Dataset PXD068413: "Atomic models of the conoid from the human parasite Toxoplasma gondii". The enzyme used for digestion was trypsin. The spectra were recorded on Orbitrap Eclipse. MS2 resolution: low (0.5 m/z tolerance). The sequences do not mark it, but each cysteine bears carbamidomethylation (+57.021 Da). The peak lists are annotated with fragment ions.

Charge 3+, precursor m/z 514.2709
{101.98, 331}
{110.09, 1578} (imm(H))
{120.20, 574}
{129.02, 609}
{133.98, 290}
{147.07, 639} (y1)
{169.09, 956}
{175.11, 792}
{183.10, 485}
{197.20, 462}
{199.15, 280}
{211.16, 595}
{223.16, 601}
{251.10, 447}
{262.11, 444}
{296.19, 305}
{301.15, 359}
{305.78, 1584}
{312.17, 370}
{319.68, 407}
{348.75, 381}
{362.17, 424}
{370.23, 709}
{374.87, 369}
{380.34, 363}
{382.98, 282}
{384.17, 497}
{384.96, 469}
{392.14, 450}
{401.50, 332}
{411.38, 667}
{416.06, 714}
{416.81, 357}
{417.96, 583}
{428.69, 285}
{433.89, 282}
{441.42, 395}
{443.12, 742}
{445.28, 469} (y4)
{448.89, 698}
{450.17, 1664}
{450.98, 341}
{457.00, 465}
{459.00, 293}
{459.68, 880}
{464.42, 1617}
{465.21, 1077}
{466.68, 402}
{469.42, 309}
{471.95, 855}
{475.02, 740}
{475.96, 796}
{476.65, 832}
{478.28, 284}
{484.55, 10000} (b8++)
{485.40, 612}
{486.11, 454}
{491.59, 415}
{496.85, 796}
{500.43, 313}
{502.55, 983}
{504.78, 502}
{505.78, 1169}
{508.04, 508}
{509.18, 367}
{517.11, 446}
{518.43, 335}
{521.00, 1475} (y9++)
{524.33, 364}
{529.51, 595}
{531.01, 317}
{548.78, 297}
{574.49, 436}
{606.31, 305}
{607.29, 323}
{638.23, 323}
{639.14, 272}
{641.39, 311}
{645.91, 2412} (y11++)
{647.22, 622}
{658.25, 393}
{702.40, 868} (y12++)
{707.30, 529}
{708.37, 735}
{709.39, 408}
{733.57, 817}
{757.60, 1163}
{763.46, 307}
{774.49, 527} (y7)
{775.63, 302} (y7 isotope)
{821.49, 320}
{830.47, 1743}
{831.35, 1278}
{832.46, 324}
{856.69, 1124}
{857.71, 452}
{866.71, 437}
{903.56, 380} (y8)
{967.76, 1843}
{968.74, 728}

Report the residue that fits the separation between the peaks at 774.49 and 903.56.
gap=129.07; residue=glutamate (E); residue mass=129.04

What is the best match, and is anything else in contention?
{"HLHLHEEAEAARK": "confident, 99%"}